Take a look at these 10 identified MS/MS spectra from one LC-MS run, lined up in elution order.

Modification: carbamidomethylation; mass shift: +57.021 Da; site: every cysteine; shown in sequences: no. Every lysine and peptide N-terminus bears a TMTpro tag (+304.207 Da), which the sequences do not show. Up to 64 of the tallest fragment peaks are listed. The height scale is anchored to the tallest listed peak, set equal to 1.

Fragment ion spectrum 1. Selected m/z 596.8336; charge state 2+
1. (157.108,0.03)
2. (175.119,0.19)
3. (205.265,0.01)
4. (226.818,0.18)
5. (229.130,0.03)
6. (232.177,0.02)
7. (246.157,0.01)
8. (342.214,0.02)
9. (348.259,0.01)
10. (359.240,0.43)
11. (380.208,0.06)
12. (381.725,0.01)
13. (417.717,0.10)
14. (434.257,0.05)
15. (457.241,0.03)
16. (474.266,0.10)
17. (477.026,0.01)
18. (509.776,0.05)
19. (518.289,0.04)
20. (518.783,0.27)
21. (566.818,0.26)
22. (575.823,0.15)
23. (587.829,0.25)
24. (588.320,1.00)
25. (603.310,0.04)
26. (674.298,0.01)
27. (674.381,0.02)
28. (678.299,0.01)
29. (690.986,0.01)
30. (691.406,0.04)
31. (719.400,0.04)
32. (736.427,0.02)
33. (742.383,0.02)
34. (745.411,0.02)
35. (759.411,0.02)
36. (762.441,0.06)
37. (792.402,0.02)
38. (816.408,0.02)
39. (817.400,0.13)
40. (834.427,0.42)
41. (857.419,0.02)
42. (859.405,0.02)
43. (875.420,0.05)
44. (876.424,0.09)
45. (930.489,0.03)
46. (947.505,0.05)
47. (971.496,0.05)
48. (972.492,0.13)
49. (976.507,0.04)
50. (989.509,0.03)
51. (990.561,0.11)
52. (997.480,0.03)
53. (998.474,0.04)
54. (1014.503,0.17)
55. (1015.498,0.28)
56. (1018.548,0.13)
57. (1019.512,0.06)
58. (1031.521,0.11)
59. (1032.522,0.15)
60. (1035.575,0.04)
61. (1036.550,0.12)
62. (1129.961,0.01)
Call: EREDLAR
Certainty: very strong
Other possibilities: nothing close
Calculated monoisotopic mass: 1191.6532 Da; Precursor mass error: -0.5 ppm; Intensity explained: 55%; Observed mass: 1191.653 Da
Peak identities: 157.108 [y1-H2O] | 175.119 [y1] | 229.130 [y2-NH3] | 246.157 [y2] | 342.214 [y3-NH3] | 359.240 [y3] | 380.208 [y6(2+)] | 417.717 [b4(2+)] | 434.257 [b1] | 457.241 [y4-NH3] | 474.266 [y4] | 509.776 [b6(2+)] | 587.829 [prec-H2O(2+)] | 588.320 [prec-NH3(2+)] | 603.310 [y5] | 691.406 [a3] | 719.400 [b3] | 742.383 [y6-NH3] | 759.411 [y6] | 817.400 [b4-NH3] | 834.427 [b4] | 930.489 [b5-NH3] | 947.505 [b5] | 1018.548 [b6]

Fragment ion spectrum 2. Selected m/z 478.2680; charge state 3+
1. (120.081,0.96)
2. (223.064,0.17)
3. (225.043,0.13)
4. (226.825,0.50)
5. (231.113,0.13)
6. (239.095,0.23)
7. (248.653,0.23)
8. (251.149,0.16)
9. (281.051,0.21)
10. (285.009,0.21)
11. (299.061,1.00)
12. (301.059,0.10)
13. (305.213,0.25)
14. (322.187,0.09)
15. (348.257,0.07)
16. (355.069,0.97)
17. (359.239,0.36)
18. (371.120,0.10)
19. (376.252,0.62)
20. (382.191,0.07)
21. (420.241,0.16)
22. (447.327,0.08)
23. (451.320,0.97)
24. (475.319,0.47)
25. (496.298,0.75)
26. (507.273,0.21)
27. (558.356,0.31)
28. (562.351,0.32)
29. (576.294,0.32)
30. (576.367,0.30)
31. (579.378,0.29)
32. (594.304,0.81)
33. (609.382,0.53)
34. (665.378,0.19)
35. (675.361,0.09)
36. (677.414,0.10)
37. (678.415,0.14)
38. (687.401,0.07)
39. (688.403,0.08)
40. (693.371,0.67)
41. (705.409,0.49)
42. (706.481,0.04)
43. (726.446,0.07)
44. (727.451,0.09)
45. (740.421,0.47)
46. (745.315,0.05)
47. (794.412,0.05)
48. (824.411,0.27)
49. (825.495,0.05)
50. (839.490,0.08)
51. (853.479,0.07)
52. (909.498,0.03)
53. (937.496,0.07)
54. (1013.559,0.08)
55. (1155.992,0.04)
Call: DSSVMLHLAR
Certainty: very strong
Other possibilities: nothing close
Calculated monoisotopic mass: 1431.7829 Da; Precursor mass error: -0.5 ppm; Intensity explained: 37%; Observed mass: 1431.782 Da
Peak identities: 248.653 [y4(2+)] | 305.213 [tag ion] | 322.187 [int HLA] | 359.239 [y3] | 382.191 [int MLH] | 420.241 [b1] | 496.298 [y4] | 507.273 [b2] | 576.294 [b3-H2O] | 594.304 [b3] | 609.382 [y5] | 665.378 [a4] | 675.361 [b4-H2O] | 693.371 [b4] | 740.421 [y6] | 824.411 [b5] | 839.490 [y7] | 909.498 [y8-NH3] | 937.496 [b6] | 1013.559 [y9]

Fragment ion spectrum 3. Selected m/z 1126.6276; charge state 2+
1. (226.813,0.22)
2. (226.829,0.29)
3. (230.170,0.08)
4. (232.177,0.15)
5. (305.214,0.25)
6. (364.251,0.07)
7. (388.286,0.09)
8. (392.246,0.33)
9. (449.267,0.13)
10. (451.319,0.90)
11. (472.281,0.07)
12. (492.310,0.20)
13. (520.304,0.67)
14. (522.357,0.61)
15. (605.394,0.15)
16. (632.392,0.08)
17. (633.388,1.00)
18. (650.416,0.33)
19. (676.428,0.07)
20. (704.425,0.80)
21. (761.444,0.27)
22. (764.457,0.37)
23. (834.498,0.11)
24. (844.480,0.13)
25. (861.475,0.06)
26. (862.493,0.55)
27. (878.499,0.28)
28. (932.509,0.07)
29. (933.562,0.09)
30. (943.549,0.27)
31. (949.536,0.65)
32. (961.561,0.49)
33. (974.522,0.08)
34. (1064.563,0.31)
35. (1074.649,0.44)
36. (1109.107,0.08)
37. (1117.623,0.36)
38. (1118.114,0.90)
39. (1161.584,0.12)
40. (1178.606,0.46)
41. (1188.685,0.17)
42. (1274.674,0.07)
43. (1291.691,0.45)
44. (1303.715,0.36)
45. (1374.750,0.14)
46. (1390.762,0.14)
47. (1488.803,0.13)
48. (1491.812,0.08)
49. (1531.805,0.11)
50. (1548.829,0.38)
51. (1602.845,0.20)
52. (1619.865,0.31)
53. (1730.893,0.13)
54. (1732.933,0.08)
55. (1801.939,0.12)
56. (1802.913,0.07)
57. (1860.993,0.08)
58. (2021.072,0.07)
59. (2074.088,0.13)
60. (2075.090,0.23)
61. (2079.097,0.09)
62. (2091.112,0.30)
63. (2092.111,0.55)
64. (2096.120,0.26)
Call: SGALAGTVLNDANNQAK
Certainty: very strong
Other possibilities: nothing close
Calculated monoisotopic mass: 2251.2418 Da; Precursor mass error: -0.5 ppm; Intensity explained: 84%; Observed mass: 2251.241 Da
Peak identities: 305.214 [tag ion] | 364.251 [a1] | 392.246 [b1] | 449.267 [b2] | 451.319 [y1] | 492.310 [a3] | 520.304 [b3] | 522.357 [y2] | 605.394 [a4] | 633.388 [b4] | 650.416 [y3] | 676.428 [a5] | 704.425 [b5] | 761.444 [b6] | 764.457 [y4] | 834.498 [a7] | 844.480 [b7-H2O] | 861.475 [y5-NH3] | 862.493 [b7] | 878.499 [y5] | 932.509 [y6-NH3] | 933.562 [a8] | 943.549 [b8-H2O] | 949.536 [y6] | 961.561 [b8] | 1064.563 [y7] | 1074.649 [b9] | 1117.623 [prec-H2O(2+)] | 1118.114 [prec-NH3(2+)] | 1161.584 [y8-NH3] | 1178.606 [y8] | 1188.685 [b10] | 1274.674 [y9-NH3] | 1291.691 [y9] | 1303.715 [b11] | 1374.750 [b12] | 1390.762 [y10] | 1488.803 [b13] | 1491.812 [y11] | 1531.805 [y12-NH3] | 1548.829 [y12] | 1602.845 [b14] | 1619.865 [y13] | 1730.893 [b15] | 1732.933 [y14] | 1801.939 [b16] | 1860.993 [y16]

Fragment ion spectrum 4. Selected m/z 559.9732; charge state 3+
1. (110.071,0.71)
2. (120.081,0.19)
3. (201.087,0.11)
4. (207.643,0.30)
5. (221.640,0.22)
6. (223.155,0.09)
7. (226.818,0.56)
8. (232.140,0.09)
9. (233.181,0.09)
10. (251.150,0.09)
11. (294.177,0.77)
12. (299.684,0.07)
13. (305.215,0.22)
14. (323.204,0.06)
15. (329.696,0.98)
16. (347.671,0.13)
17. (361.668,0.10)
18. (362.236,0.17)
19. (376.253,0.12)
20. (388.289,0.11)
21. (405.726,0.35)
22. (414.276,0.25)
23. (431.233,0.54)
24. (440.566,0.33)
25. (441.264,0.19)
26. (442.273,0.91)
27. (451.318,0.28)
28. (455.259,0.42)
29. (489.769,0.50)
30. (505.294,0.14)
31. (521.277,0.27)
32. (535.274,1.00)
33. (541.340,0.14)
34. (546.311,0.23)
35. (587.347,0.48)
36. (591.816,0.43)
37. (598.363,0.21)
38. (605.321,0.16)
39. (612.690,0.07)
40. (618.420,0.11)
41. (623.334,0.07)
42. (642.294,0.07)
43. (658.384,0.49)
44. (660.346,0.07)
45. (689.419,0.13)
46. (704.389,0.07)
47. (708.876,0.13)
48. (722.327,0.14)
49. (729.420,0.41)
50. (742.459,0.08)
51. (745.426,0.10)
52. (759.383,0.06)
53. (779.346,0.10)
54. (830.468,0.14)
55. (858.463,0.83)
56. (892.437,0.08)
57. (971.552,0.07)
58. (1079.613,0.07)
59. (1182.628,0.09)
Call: HVGPDVCLHLVGA
Certainty: very strong
Other possibilities: nothing close
Calculated monoisotopic mass: 1676.8993 Da; Precursor mass error: -0.9 ppm; Intensity explained: 34%; Observed mass: 1676.898 Da
Peak identities: 110.071 [immonium H] | 221.640 [b1(2+)] | 299.684 [b3(2+)] | 305.215 [tag ion] | 405.726 [b5(2+)] | 414.276 [a1] | 442.273 [b1] | 455.259 [b6(2+)] | 535.274 [b7(2+)] | 541.340 [b2] | 591.816 [b8(2+)] | 598.363 [b3] | 660.346 [b9(2+)] | 722.327 [int PDVCLH] | 1182.628 [b8]

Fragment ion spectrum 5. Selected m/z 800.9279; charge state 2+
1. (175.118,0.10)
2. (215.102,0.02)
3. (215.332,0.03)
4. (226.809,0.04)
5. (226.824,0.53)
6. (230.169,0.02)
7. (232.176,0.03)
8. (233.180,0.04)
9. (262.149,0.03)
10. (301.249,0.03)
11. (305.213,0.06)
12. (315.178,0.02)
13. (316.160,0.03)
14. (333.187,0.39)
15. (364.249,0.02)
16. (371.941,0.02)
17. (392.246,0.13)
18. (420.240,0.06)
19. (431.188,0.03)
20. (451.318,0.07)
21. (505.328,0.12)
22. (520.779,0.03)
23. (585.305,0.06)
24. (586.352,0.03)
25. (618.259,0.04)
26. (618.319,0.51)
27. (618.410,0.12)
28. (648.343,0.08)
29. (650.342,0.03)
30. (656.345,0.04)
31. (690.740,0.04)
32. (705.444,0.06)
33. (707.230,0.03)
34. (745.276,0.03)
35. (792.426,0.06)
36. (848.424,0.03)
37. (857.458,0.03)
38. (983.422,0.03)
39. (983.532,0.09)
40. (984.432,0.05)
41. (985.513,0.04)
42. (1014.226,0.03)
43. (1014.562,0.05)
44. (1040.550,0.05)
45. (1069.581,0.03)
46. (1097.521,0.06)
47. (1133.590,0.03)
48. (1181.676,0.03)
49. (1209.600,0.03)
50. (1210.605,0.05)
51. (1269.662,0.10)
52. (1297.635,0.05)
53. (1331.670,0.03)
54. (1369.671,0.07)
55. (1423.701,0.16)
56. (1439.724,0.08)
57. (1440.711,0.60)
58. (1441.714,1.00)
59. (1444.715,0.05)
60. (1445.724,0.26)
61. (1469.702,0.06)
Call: SLLSYDGLDASR
Certainty: very strong
Other possibilities: nothing close
Calculated monoisotopic mass: 1599.8429 Da; Precursor mass error: -1.0 ppm; Intensity explained: 30%; Observed mass: 1599.841 Da
Peak identities: 175.118 [y1] | 262.149 [y2] | 305.213 [tag ion] | 315.178 [y3-H2O] | 316.160 [y3-NH3] | 333.187 [y3] | 364.249 [a1] | 392.246 [b1] | 431.188 [y4-NH3] | 505.328 [b2] | 618.319 [y6] | 618.410 [b3] | 705.444 [b4] | 983.532 [b6] | 1040.550 [b7] | 1209.600 [y11]

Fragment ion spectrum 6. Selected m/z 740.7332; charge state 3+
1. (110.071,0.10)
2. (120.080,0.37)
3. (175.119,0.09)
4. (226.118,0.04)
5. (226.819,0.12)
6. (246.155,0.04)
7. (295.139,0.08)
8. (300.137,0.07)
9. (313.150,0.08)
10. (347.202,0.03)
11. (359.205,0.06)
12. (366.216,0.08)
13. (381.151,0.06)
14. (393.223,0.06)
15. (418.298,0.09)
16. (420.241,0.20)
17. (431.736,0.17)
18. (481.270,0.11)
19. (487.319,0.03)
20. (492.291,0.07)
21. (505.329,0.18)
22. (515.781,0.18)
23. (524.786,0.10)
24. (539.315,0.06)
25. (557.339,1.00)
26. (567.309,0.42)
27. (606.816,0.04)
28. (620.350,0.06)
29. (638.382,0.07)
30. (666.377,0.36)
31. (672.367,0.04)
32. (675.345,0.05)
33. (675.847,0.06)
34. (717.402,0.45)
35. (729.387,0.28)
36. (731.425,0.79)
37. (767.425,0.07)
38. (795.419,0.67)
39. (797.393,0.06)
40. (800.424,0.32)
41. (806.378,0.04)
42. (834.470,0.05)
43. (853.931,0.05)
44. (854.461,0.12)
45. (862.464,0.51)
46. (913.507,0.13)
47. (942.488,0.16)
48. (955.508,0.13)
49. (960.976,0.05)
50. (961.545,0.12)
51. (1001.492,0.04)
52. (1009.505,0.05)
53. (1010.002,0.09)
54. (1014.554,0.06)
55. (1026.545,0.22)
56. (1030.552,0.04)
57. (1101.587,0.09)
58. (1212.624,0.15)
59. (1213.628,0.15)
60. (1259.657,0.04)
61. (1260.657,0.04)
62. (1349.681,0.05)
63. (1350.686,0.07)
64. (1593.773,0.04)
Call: LSPEMVSASTLAGDPITAR
Certainty: very strong
Other possibilities: nothing close
Calculated monoisotopic mass: 2219.1792 Da; Precursor mass error: -0.7 ppm; Intensity explained: 40%; Observed mass: 2219.178 Da
Peak identities: 175.119 [y1] | 246.155 [y2] | 347.202 [y3] | 418.298 [b1] | 487.319 [b2-H2O] | 505.329 [b2] | 557.339 [y5] | 672.367 [y6] | 729.387 [y7] | 731.425 [b4] | 800.424 [y8] | 834.470 [a5] | 862.464 [b5] | 913.507 [y9] | 1014.554 [y10] | 1030.552 [b7-H2O] | 1101.587 [y11] | 1259.657 [y13] | 1260.657 [y13 iso1]
Apparently also in the isolation window: DFVEFPSQINEHWATHPQVFAR/4 at m/z 740.62, with 393.223 [y3] | 492.291 [y4] | 567.309 [b2] | 620.350 [y5] | 666.377 [b3] | 717.402 [y6] | 795.419 [b4] | 854.461 [y7] | 942.488 [b5] | 955.508 [y8] | 1026.545 [y9] | 1212.624 [y10] | 1349.681 [y11]

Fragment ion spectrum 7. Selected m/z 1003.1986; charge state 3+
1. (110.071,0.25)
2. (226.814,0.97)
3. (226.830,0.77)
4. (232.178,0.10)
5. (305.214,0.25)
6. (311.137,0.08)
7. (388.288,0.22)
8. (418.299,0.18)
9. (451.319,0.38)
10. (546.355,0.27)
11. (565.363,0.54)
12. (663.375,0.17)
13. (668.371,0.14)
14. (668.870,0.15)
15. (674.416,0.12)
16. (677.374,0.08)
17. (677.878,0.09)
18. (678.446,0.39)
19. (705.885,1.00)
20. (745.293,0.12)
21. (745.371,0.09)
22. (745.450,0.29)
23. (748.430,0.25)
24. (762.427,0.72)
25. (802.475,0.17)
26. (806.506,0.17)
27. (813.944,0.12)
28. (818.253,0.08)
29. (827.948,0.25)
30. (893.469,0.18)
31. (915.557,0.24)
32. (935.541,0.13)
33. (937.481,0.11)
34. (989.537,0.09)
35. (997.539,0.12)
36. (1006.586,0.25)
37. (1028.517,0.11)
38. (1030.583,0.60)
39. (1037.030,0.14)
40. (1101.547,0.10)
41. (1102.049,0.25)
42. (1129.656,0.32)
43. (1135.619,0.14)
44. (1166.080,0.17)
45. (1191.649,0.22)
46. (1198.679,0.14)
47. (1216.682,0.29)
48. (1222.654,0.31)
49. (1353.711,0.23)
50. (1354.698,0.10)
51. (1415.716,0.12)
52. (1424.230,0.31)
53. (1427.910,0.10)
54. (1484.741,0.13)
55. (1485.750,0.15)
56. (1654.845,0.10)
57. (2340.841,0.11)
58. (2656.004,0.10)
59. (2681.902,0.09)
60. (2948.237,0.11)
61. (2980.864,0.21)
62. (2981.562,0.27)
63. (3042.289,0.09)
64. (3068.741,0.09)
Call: LQQAGIDVSHGLMMSEAEQLNK
Certainty: very strong
Other possibilities: nothing close
Calculated monoisotopic mass: 3006.5764 Da; Precursor mass error: -0.8 ppm; Intensity explained: 63%; Observed mass: 3006.574 Da
Peak identities: 110.071 [immonium H] | 305.214 [tag ion] | 418.299 [b1] | 451.319 [y1] | 546.355 [b2] | 565.363 [y2] | 668.371 [b10-H2O(2+)] | 668.870 [b10-NH3(2+)] | 674.416 [b3] | 677.374 [b10(2+)] | 677.878 [b10(2+) iso1] | 678.446 [y3] | 705.885 [b11(2+)] | 745.450 [b4] | 762.427 [b12(2+)] | 802.475 [b5] | 806.506 [y4] | 827.948 [b13(2+)] | 893.469 [b14(2+)] | 915.557 [b6] | 935.541 [y5] | 1006.586 [y6] | 1028.517 [b17-NH3(2+)] | 1030.583 [b7] | 1037.030 [b17(2+)] | 1101.547 [b18(2+)] | 1102.049 [b18(2+) iso1] | 1129.656 [b8] | 1135.619 [y7] | 1198.679 [b9-H2O] | 1216.682 [b9] | 1222.654 [y8] | 1353.711 [y9] | 1484.741 [y10] | 1485.750 [y10 iso1] | 1654.845 [y12]

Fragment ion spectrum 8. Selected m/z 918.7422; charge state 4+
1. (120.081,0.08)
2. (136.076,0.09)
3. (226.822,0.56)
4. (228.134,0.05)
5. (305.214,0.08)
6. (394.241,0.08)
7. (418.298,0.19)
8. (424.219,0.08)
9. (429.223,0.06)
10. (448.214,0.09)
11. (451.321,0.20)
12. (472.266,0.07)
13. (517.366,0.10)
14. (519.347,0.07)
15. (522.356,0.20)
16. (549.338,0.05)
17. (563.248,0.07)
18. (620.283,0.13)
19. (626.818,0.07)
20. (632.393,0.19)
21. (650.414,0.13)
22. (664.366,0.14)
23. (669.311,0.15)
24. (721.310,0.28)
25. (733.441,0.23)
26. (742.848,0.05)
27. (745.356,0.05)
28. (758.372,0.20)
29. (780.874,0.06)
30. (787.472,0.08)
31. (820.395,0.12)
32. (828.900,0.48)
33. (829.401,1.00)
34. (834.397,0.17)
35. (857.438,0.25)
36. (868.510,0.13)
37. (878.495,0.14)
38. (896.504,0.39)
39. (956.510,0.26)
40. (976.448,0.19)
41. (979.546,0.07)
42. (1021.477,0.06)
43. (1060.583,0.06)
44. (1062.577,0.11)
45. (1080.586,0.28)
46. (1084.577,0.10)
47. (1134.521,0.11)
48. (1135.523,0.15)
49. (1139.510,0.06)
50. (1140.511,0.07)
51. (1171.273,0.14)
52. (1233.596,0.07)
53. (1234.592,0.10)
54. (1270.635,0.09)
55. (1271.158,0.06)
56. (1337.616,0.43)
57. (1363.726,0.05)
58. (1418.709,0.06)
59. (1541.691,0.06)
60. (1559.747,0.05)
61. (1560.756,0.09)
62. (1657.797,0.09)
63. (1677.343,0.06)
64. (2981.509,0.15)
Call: LMDLTTLNDDDTDEKVIALCHQAK
Certainty: strong
Other possibilities: nothing close
Calculated monoisotopic mass: 3670.9368 Da; Precursor mass error: +0.8 ppm; Intensity explained: 16%; Observed mass: 3670.940 Da
Peak identities: 305.214 [tag ion] | 394.241 [y4(2+)] | 418.298 [b1] | 451.321 [y1] | 522.356 [y2] | 549.338 [b2] | 650.414 [y3] | 664.366 [b3] | 787.472 [y4] | 878.495 [b5] | 979.546 [b6] | 1060.583 [y6] | 1271.158 [b17(2+)] | 1418.709 [b10-H2O]

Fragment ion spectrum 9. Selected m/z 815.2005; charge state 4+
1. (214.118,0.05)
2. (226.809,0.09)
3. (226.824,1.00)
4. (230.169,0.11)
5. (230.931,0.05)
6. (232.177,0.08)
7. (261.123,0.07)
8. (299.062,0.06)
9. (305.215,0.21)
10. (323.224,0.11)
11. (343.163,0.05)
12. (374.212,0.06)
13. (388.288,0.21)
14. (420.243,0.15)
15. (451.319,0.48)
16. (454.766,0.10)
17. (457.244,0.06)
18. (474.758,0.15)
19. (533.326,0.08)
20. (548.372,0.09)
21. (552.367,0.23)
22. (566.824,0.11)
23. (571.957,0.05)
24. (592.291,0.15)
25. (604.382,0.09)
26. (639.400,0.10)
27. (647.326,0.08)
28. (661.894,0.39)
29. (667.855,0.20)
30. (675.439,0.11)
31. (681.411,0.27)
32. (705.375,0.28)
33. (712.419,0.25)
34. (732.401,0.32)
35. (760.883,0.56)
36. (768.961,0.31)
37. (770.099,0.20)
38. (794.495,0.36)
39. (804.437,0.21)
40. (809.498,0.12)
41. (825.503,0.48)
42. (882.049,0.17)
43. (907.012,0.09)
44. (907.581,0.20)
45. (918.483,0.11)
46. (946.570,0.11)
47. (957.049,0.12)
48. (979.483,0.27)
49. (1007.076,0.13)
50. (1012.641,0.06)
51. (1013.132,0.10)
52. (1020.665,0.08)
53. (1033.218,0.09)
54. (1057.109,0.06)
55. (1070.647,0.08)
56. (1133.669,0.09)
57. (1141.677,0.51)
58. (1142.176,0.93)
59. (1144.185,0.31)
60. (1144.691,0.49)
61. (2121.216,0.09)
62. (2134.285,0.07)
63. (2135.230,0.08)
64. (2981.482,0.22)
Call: DGDIVNIDVTVIKDGFHGDTSK
Certainty: strong
Other possibilities: nothing close
Calculated monoisotopic mass: 3256.7761 Da; Precursor mass error: -1.0 ppm; Intensity explained: 16%; Observed mass: 3256.773 Da
Peak identities: 305.215 [tag ion] | 420.243 [b1] | 451.319 [y1] | 474.758 [y6(2+)] | 592.291 [b3] | 639.400 [y3] | 705.375 [b4] | 804.437 [b5] | 907.012 [y11(2+)] | 918.483 [b6] | 1007.076 [y13(2+)]
Apparently also in the isolation window: DLELKDTLILETK/3 at m/z 815.16, with 533.326 [b2] | 552.367 [y2] | 681.411 [y3] | 794.495 [y4] | 907.581 [y5] | 1020.665 [y6]

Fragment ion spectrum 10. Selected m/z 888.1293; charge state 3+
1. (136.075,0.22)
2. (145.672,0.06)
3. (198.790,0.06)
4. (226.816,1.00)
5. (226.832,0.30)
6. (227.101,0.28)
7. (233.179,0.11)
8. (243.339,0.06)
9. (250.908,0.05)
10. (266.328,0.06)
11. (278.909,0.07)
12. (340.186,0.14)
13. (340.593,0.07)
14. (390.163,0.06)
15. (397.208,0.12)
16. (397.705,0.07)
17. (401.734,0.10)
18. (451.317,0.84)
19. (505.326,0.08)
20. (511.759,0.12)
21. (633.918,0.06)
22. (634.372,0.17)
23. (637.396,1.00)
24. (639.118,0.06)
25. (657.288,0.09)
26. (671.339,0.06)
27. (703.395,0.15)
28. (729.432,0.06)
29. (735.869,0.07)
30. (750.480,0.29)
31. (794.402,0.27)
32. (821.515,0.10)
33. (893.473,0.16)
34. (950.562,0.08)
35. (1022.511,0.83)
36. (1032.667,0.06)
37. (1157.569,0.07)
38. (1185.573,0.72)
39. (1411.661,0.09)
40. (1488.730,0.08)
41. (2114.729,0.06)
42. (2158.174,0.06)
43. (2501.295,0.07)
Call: SLECVEYPELGMEAIWK
Certainty: very strong
Other possibilities: nothing close
Calculated monoisotopic mass: 2661.3679 Da; Precursor mass error: -0.7 ppm; Intensity explained: 65%; Observed mass: 2661.366 Da
Peak identities: 136.075 [immonium Y] | 227.101 [int PE] | 340.186 [int PEL] | 390.163 [int EYP] | 397.208 [int PELG] | 451.317 [y1] | 505.326 [b2] | 634.372 [b3] | 637.396 [y2] | 657.288 [int PELGME] | 750.480 [y3] | 794.402 [b4] | 821.515 [y4] | 893.473 [b5] | 950.562 [y5] | 1022.511 [b6] | 1185.573 [b7] | 1411.661 [b9]

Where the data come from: Protease used: trypsin. The data come from Orbitrap Fusion Lumos.